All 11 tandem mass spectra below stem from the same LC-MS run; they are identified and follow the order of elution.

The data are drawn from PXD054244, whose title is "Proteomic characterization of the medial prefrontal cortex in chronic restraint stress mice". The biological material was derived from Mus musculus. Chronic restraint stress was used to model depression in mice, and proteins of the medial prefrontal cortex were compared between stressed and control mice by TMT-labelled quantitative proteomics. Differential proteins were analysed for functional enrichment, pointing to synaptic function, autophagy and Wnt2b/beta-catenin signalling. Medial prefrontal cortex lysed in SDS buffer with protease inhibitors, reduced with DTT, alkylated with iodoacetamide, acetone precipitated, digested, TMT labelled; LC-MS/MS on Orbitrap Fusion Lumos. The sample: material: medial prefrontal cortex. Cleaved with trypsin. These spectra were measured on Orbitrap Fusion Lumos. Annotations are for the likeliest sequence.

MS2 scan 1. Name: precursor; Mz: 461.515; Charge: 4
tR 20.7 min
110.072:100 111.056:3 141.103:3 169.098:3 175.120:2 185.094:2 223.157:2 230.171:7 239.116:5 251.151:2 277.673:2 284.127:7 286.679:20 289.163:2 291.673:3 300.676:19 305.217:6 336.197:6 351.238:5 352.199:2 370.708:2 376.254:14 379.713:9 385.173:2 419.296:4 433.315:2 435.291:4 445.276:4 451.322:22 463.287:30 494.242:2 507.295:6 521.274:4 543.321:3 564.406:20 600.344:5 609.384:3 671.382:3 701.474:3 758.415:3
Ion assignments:
m/z 451.32: y1 +K[TMTpro]
m/z 564.41: y2 +L
m/z 701.47: y3 +H
m/z 351.24: y3^2+
m/z 543.32: y7^2+
m/z 376.25: b1 +[TMTpro]-A
m/z 463.29: b2 +S
m/z 600.34: b3 +H
m/z 300.68: b3^2+
m/z 671.38: b4 +A
m/z 336.20: b4^2+
m/z 758.42: b5 +S
m/z 379.71: b5^2+
m/z 521.27: b8^2+ +PAD
m/z 433.32: y1-H2O
m/z 445.28: b2-H2O
m/z 291.67: b3-H2O^2+
m/z 370.71: b5-H2O^2+
m/z 435.29: a2
m/z 141.10: internal-PA-CO
m/z 169.10: internal-PA
m/z 185.09: internal-SP
m/z 223.16: internal-HL-CO
m/z 239.12: internal-TH
m/z 251.15: internal-HL
m/z 284.13: internal-PAD
m/z 352.20: internal-THL
m/z 385.17: internal-PADT
m/z 110.07: immonium H
m/z 305.22: whole tag
Candidate peptides: {"[TMTpro]-ASHASPADTHLK[TMTpro]": "99%"}
Matched intensity: 85%
Bonds covered: 9 of 11
Neutral mass: 1842.031 Da

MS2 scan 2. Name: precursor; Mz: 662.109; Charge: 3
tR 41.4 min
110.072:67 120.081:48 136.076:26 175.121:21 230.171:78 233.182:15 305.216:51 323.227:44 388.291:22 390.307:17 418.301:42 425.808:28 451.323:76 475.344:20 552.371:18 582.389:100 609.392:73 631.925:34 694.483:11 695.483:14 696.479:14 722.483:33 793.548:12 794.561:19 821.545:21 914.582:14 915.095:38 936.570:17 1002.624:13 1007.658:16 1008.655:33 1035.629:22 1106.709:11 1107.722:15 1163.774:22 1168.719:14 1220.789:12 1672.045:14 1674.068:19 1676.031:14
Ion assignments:
m/z 451.32: y1 +K[TMTpro]
m/z 552.37: y2 +T
m/z 609.39: y3 +G
m/z 722.48: y4 +I
m/z 821.55: y5 +V
m/z 936.57: y6 +D
m/z 418.30: b1 +[TMTpro]-L
m/z 425.81: b2^2+ +K[TMTpro]
m/z 475.34: b3^2+ +V
m/z 1163.77: b5 +VD
m/z 582.39: b5^2+
m/z 631.93: b6^2+ +V
m/z 390.31: a1
m/z 305.22: whole tag
Candidate peptides: {"[TMTpro]-LK[TMTpro]VVDVIGTK[TMTpro]": "99%"}
Matched intensity: 47%
Bonds covered: 9 of 9
Neutral mass: 1983.305 Da

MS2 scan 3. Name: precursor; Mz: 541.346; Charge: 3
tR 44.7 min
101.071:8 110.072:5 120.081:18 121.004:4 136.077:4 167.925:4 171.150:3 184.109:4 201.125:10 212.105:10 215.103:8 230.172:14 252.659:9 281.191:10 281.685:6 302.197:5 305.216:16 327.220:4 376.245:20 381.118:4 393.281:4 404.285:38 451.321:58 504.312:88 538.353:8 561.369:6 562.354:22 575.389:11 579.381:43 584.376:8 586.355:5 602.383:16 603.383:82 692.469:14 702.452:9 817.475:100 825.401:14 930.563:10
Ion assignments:
m/z 451.32: y1 +K[TMTpro]
m/z 579.38: y2 +Q
m/z 692.47: y3 +L
m/z 504.31: b2 +[TMTpro]-AQ
m/z 603.38: b3 +V
m/z 702.45: b4 +V
m/z 817.48: b5 +D
m/z 930.56: b6 +L
m/z 561.37: y2-H2O
m/z 562.35: y2-NH3
m/z 281.69: y2-NH3^2+
m/z 586.36: b3-NH3
m/z 575.39: a3
m/z 215.10: internal-VD
m/z 101.07: immonium Q
m/z 305.22: whole tag
Candidate peptides: {"[TMTpro]-AQVVDLLQK[TMTpro]": "99%"}
Matched intensity: 69%
Bonds covered: 7 of 8
Neutral mass: 1621.016 Da

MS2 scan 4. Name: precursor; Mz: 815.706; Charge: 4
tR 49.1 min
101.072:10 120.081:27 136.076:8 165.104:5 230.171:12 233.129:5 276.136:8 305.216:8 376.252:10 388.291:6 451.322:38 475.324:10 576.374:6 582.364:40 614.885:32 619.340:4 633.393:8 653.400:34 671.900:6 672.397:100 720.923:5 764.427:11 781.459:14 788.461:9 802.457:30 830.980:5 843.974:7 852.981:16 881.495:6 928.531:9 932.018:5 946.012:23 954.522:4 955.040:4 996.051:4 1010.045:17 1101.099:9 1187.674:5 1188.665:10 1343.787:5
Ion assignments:
m/z 451.32: y1 +K[TMTpro]
m/z 582.36: y2 +M
m/z 653.40: y3 +A
m/z 781.46: y4 +Q
m/z 928.53: y5 +F
m/z 376.25: b1 +[TMTpro]-A
m/z 475.32: b2 +V
m/z 576.37: b3 +T
m/z 633.39: b4 +G
m/z 614.89: b6^2+ +YK[TMTpro]
m/z 1343.79: b7 +D
m/z 672.40: b7^2+
m/z 720.92: b8^2+ +P
m/z 802.46: b9^2+ +Y
m/z 852.98: b10^2+ +T
m/z 881.50: b11^2+ +G
m/z 946.01: b12^2+ +E
m/z 1010.05: b13^2+ +Q
m/z 764.43: y4-NH3
m/z 843.97: b10-H2O^2+
m/z 1101.10: b15-H2O^2+
m/z 276.14: internal-FQ
m/z 101.07: immonium Q
m/z 120.08: immonium F
m/z 136.08: immonium Y
m/z 305.22: whole tag
Candidate peptides: {"[TMTpro]-AVTGYK[TMTpro]DPYTGEQISLFQAMK[TMTpro]": "99%"}
Matched intensity: 85%
Bonds covered: 17 of 20
Neutral mass: 3258.795 Da

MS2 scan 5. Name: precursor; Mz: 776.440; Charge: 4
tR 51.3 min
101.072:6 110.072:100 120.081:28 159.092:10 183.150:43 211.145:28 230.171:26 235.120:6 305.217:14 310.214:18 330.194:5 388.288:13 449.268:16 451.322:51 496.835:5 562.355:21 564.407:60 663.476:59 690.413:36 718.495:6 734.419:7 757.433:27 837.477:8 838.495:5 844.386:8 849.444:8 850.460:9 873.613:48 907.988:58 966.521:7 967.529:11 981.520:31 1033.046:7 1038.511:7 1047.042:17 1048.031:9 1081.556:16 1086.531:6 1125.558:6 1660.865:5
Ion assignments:
m/z 451.32: y1 +K[TMTpro]
m/z 564.41: y2 +L
m/z 663.48: y3 +V
m/z 873.61: y5 +PI
m/z 449.27: b2 +[TMTpro]-GS
m/z 562.36: b3 +L
m/z 690.41: b4 +Q
m/z 837.48: b5 +F
m/z 966.52: b6 +E
m/z 1081.56: b7 +D
m/z 757.43: b8^2+ +K[TMTpro]
m/z 907.99: b10^2+ +WD
m/z 981.52: b11^2+ +F
m/z 1047.04: b12^2+ +M
m/z 183.15: internal-PI-CO
m/z 211.15: internal-PI
m/z 235.12: internal-HP
m/z 310.21: internal-PIV
m/z 734.42: internal-DK[TMTpro]W
m/z 849.44: internal-DK[TMTpro]WD
m/z 101.07: immonium Q
m/z 110.07: immonium H
m/z 120.08: immonium F
m/z 159.09: immonium W
m/z 305.22: whole tag
Candidate peptides: {"[TMTpro]-GSLQFEDK[TMTpro]WDFMHPIVLK[TMTpro]": "99%"}
Matched intensity: 85%
Bonds covered: 14 of 17
Neutral mass: 3101.731 Da

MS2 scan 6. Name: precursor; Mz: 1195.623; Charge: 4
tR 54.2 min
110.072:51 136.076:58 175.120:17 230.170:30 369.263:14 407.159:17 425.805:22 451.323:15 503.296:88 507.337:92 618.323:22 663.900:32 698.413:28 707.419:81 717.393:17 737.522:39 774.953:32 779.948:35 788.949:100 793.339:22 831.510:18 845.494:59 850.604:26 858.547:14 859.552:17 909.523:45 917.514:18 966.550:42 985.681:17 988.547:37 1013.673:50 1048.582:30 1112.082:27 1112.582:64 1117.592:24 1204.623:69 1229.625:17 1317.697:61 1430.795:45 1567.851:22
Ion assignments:
m/z 175.12: y1 +R
m/z 503.30: y4 +LNT
m/z 618.32: y5 +D
m/z 717.39: y6 +V
m/z 917.51: y8 +SL
m/z 988.55: y9 +A
m/z 1117.59: y10 +E
m/z 1204.62: y11 +S
m/z 1317.70: y12 +I
m/z 1430.80: y13 +L
m/z 1567.85: y14 +H
m/z 737.52: b1 +[TMTpro]-K[TMTpro]
m/z 369.26: b1^2+
m/z 850.60: b2 +L
m/z 425.81: b2^2+
m/z 1013.67: b3 +Y
m/z 507.34: b3^2+
m/z 663.90: b6^2+ +PSE
m/z 707.42: b7^2+ +S
m/z 788.95: b8^2+ +Y
m/z 845.49: b9^2+ +L
m/z 909.52: b10^2+ +Q
m/z 966.55: b11^2+ +N
m/z 698.41: b7-H2O^2+
m/z 779.95: b8-H2O^2+
m/z 985.68: a3
m/z 407.16: internal-NYE
m/z 110.07: immonium H
m/z 136.08: immonium Y
Candidate peptides: {"[TMTpro]-K[TMTpro]LYPSESYLQNYEVAYPDC[Carbamidomethyl]SPVHLISEASLVDLNTR": "99%"}
Matched intensity: 81%
Bonds covered: 20 of 35
Neutral mass: 4778.463 Da

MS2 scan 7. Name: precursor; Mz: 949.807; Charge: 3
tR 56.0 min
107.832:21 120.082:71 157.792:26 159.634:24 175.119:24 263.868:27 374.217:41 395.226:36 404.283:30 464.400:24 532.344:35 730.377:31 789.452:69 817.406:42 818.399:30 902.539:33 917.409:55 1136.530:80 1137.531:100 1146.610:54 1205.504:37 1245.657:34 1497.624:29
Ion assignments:
m/z 175.12: y1 +R
m/z 374.22: y3 +QA
m/z 917.41: y8
m/z 1205.50: y10 +QC[Carbamidomethyl]
m/z 404.28: b1 +[TMTpro]-V
m/z 532.34: b2 +Q
m/z 789.45: b4 +QE
m/z 902.54: b5 +I
m/z 1146.61: b7 +DE
m/z 1245.66: b8 +V
Candidate peptides: {"[TMTpro]-VQQEIDEVIGQVQC[Carbamidomethyl]PEMADQAR": "90%"}
Matched intensity: 43%
Bonds covered: 10 of 21
Neutral mass: 2846.399 Da

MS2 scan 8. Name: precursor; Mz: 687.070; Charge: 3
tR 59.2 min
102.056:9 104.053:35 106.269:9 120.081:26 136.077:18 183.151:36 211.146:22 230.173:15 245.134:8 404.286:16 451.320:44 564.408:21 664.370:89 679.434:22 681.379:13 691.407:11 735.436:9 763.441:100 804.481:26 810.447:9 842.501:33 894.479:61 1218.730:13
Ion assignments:
m/z 451.32: y1 +K[TMTpro]
m/z 564.41: y2 +L
m/z 679.43: y3 +D
m/z 842.50: y4 +Y
m/z 404.29: b1 +[TMTpro]-V
m/z 664.37: b3 +ME
m/z 763.44: b4 +V
m/z 894.48: b5 +M
m/z 183.15: internal-PL-CO
m/z 211.15: internal-PL
m/z 102.06: immonium E
m/z 104.05: immonium M
m/z 136.08: immonium Y
Candidate peptides: {"[TMTpro]-VMEVMPLIYDLK[TMTpro]": "99%"}
Matched intensity: 79%
Bonds covered: 8 of 11
Neutral mass: 2058.188 Da

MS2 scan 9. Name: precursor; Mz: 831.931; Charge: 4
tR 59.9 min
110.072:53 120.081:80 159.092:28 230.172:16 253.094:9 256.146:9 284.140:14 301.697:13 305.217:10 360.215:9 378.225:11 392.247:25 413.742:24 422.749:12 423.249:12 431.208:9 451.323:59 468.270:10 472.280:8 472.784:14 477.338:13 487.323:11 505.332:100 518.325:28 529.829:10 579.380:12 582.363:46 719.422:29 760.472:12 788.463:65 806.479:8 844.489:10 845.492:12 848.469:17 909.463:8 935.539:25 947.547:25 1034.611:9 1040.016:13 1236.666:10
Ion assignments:
m/z 451.32: y1 +K[TMTpro]
m/z 582.36: y2 +M
m/z 719.42: y3 +H
m/z 360.22: y3^2+
m/z 848.47: y4 +E
m/z 947.55: y5 +V
m/z 392.25: b1 +[TMTpro]-S
m/z 505.33: b2 +I
m/z 788.46: b4 +PW
m/z 935.54: b5 +F
m/z 1034.61: b6 +V
m/z 1236.67: b8 +SD
m/z 909.46: b13^2+
m/z 1040.02: b15^2+ +FN
m/z 487.32: b2-H2O
m/z 477.34: a2
m/z 760.47: a4
m/z 253.09: internal-HD
m/z 256.15: internal-PW-CO
m/z 284.14: internal-PW
m/z 431.21: internal-PWF
m/z 110.07: immonium H
m/z 120.08: immonium F
m/z 159.09: immonium W
m/z 305.22: whole tag
Candidate peptides: {"[TMTpro]-SIPWFVSDVTEHDFNWIVEHMK[TMTpro]": "99%"}
Matched intensity: 77%
Bonds covered: 13 of 21
Neutral mass: 3323.695 Da

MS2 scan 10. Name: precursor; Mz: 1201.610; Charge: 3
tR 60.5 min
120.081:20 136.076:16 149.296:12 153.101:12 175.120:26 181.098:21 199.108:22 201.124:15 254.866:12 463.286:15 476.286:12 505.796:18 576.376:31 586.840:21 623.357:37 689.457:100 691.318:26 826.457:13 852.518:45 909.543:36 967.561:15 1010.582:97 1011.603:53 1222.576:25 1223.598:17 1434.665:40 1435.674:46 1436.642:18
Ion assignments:
m/z 175.12: y1 +R
m/z 476.29: y4 +TSI
m/z 623.36: y5 +F
m/z 1222.58: y10
m/z 1434.67: y12 +PD
m/z 463.29: b2 +[TMTpro]-GT
m/z 576.38: b3 +L
m/z 689.46: b4 +L
m/z 852.52: b5 +Y
m/z 909.54: b6 +G
m/z 1010.58: b7 +T
m/z 181.10: internal-TP-H2O
m/z 199.11: internal-TP
m/z 201.12: internal-SI
m/z 691.32: internal-PTMFVD
m/z 120.08: immonium F
m/z 136.08: immonium Y
m/z 1435.67: y12 isotope
Candidate peptides: {"[TMTpro]-GTLLYGTPTMFVDILNQPDFSSYDFTSIR": "90%"}
Matched intensity: 77%
Bonds covered: 11 of 28
Neutral mass: 3601.808 Da

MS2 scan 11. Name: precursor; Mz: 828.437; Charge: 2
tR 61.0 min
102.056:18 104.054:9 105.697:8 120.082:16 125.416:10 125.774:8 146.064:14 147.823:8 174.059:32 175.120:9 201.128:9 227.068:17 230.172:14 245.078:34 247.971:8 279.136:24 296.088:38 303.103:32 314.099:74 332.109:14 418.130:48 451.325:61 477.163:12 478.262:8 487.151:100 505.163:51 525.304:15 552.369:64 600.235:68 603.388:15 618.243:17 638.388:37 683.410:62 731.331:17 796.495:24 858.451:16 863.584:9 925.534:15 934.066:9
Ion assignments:
m/z 451.33: y1 +K[TMTpro]
m/z 552.37: y2 +T
m/z 683.41: y3 +M
m/z 796.50: y4 +I
m/z 925.53: y5 +E
m/z 174.06: b1 +[Acetyl]-M
m/z 303.10: b2 +E
m/z 418.13: b3 +D
m/z 505.16: b4 +S
m/z 618.24: b5 +L
m/z 731.33: b6 +L
m/z 487.15: b4-H2O
m/z 600.24: b5-H2O
m/z 146.06: a1
m/z 477.16: a4
m/z 227.07: internal-ED-H2O
m/z 245.08: internal-ED
m/z 314.10: internal-EDS-H2O
m/z 332.11: internal-EDS
m/z 102.06: immonium E
m/z 104.05: immonium M
Candidate peptides: {"[Acetyl]-MEDSLLEIMTK[TMTpro]": "99%"}
Matched intensity: 75%
Bonds covered: 10 of 10
Neutral mass: 1654.859 Da